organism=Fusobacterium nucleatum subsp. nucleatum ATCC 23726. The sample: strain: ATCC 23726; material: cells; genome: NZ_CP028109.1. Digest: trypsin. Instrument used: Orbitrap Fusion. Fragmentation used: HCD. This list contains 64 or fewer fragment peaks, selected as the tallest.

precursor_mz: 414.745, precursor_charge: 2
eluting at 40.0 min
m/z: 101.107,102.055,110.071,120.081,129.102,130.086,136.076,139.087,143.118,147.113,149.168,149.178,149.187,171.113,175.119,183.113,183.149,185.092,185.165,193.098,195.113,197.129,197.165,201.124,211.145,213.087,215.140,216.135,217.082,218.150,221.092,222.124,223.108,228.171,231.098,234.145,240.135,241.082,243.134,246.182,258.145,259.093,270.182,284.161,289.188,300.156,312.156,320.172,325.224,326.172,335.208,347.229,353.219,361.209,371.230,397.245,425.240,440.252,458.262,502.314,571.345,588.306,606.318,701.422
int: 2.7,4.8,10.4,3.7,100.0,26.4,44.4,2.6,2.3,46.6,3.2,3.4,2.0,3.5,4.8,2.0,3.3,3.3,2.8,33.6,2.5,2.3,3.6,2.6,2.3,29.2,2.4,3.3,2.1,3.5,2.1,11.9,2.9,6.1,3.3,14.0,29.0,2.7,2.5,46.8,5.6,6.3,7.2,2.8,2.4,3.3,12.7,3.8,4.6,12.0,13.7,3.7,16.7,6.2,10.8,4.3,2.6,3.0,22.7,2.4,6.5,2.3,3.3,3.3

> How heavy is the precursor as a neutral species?
Take the m/z, subtract 1.00728, multiply what remains by 2, and you get 827.475 Da.

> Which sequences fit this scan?
EKLPDVK
Confidence: 0.99

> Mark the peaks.
129.102 y1-H2O, 246.182 y2, 147.113 y1, 240.135 b2-H2O, 130.086 y1-NH3, 458.262 y4, 353.219 b3-H2O, 312.156 int(PDV), 326.172 int(LPD), 371.230 b3, 571.345 y5, 361.209 y3, 228.171 y2-H2O, 258.145 b2, 102.055 a1, 440.252 y4-H2O, 101.107 immonium K, 425.240 int(LPDV)